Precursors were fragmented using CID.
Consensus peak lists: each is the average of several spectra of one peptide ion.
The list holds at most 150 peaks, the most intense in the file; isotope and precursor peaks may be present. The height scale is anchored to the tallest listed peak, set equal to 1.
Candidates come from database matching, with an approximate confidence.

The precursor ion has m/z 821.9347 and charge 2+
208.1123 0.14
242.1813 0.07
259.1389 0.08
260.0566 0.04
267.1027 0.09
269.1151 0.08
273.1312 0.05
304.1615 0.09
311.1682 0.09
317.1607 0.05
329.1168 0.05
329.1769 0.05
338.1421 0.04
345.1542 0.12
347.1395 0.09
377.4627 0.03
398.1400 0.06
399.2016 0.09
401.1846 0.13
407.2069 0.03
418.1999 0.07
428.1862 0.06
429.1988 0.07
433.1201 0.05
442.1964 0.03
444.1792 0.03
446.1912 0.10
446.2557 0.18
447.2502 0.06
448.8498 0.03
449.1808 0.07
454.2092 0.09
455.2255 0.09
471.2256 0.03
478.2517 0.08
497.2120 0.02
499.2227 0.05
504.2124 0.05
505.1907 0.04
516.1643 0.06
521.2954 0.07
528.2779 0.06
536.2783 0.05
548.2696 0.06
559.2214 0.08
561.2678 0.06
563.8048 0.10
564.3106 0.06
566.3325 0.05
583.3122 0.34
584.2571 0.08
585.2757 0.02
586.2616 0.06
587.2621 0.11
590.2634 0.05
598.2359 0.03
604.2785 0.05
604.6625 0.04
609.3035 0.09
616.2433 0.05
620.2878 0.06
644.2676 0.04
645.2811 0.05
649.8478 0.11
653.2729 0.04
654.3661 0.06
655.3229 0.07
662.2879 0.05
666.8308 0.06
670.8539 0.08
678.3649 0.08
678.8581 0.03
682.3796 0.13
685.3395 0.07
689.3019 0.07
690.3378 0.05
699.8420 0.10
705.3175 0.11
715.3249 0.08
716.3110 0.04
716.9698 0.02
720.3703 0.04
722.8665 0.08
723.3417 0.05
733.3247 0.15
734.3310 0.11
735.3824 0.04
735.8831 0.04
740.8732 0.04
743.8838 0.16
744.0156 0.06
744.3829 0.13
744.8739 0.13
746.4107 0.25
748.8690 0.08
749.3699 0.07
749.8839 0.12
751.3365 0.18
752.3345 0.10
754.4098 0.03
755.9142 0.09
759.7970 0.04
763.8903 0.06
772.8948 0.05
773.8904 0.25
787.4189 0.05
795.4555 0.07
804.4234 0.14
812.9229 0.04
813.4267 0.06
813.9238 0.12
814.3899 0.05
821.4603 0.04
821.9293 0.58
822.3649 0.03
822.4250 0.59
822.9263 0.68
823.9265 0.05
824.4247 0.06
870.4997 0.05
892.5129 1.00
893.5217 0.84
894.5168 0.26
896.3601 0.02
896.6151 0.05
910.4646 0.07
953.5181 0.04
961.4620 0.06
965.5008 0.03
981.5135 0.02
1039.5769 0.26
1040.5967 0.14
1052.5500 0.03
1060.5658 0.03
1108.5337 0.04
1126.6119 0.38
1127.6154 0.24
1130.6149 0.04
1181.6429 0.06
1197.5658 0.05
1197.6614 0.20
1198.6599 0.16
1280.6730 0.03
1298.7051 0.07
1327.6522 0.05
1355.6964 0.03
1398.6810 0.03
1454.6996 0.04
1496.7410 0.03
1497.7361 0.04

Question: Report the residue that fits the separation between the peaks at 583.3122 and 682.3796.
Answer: The spacing comes out at 99.0674. That corresponds to valine (V), residue mass 99.0684.

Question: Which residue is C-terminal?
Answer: Lysine [K].

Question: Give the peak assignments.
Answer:
internal-HE 267.1027
a4 317.1607
internal-HEA 338.1421
b4 345.1542
internal-GMGT 347.1395
a5 418.1999
b5-H2O 428.1862
b5 446.1912
y4 446.2557
b6-H2O 499.2227
y10++ 563.8048
y10++ 13C 564.3106
y5 583.3122
b7-H2O 586.2616
b7 604.2785
y12++ 649.8478
y13++ 678.3649
y13++ 13C 678.8581
y6 682.3796
b14-H2O++ 690.3378
a8 723.3417
b8-H2O 733.3247
b8-H2O 13C 734.3310
y14-NH3++ 735.3824
y14-NH3++ 13C 735.8831
y14++ 743.8838
y14++ 13C 744.3829
y14++ 13C2 744.8739
b15++ 748.8690
b15++ 13C 749.3699
b15++ 13C2 749.8839
b8 751.3365
b8 13C 752.3345
y15-NH3++ 763.8903
y7 795.4555
prec-H2O++ 812.9229
prec-NH3++ 813.4267
prec++ 821.9293
prec++ 13C 822.4250
prec++ 13C2 822.9263
y8 892.5129
y8 13C 893.5217
y8 13C2 894.5168
b10 961.4620
y9 1039.5769
y9 13C 1040.5967
b11 1060.5658
y10 1126.6119
y10 13C 1127.6154
b12 1197.5658
y11 1197.6614
y11 13C 1198.6599
y12-H2O 1280.6730
y12 1298.7051
y13 1355.6964
b15 1496.7410
b15 13C 1497.7361

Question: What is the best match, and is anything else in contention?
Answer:
#1 VGMGTASFPLVHEAVK, near certain, 99%

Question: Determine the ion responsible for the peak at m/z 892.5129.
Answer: Identity of m/z 892.5129: y8 - the last 8 residues (PLVHEAVK), charge 1+.

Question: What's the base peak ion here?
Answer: m/z: 892.5129 | Ion: y8 | Description: the last 8 residues (PLVHEAVK), charge 1+

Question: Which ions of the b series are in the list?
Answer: b4, b5, b7, b8, b10, b11, b12 and b15.